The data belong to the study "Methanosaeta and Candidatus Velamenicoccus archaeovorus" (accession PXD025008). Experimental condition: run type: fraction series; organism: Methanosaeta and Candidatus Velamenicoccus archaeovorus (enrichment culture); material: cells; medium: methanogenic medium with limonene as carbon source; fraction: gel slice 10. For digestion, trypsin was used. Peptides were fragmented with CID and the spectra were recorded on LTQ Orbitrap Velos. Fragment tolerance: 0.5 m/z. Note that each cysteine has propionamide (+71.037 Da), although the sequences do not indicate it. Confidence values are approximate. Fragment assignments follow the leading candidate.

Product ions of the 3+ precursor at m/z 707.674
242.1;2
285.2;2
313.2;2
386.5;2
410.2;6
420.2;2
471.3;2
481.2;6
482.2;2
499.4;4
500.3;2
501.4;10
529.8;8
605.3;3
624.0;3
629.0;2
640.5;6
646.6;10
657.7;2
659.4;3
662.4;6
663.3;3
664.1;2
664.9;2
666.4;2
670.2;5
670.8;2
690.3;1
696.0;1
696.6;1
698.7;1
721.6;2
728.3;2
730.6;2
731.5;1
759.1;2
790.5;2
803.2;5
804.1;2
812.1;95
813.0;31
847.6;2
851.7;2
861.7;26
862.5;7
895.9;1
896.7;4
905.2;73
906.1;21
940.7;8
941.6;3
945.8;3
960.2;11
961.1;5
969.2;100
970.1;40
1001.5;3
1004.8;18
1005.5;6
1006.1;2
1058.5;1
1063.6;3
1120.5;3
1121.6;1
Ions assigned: 605.3: y6+; 662.4: y7+ +G; 790.5: y8+ +Q; 1001.5: y11+ +PGG; 501.4: y11++; 529.8: y12++ +G; 624.0: y14++ +GM; 659.4: y15++ +A; 812.1: y18++ +PAH; 861.7: y19++ +V; 905.2: y20++ +S; 940.7: y21++ +A; 969.2: y22++ +G; 646.6: y22+++; 1004.8: y23++ +A; 313.2: b4+; 499.4: b6+ +SV; 1063.6: b12+; 1120.5: b13+ +G; 730.6: b17++; 759.1: b18++ +G; 960.2: y22-H2O++; 500.3: b6+ M+1; 663.3: y7+ M+1; 1121.6: b13+ M+1
Leading candidate: IAGASVPAHAGMGPGGQGGQGMGR 0.99
Modified residues: none
Calculated mass: 2120.0004 Da
Cleavages seen: 13 of 23
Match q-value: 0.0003
Precursor neutral mass: 2120.000 Da
Order not fixed by the main ion series: P7-H9, G11-M12, P14-G16, G19-R24